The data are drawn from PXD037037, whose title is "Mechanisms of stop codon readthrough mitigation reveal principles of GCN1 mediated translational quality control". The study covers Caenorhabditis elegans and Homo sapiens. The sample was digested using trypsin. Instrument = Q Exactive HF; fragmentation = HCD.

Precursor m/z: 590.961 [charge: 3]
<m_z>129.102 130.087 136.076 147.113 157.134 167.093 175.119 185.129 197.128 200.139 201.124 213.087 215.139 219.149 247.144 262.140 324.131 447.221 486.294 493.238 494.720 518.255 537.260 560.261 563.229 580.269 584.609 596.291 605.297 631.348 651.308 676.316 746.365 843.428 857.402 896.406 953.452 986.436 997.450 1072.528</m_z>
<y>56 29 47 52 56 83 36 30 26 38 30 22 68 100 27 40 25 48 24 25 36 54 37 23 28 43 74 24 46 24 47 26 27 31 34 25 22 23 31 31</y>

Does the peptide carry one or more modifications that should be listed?
No modification to report.

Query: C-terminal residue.
The residue is lysine (K).

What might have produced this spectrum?
VFESVHGTAPDIAGQDK (prob. 0.99)

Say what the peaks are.
129.102 y1-H2O+
130.087 y1-NH3+
147.113 y1+
219.149 a2+
247.144 b2+
262.140 y2+
447.221 y4+
518.255 y5+
596.291 y12-H2O++
605.297 y12++
631.348 y6+
746.365 y7+
843.428 y8+
1072.528 y11+

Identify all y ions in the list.
y1, y2, y4, y5, y6, y7, y8, y11 and y12.

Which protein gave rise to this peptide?
Probable isocitrate dehydrogenase [NAD] subunit alpha, mitochondrial (idha-1, Q93714, Caenorhabditis elegans), residues 277 to 293.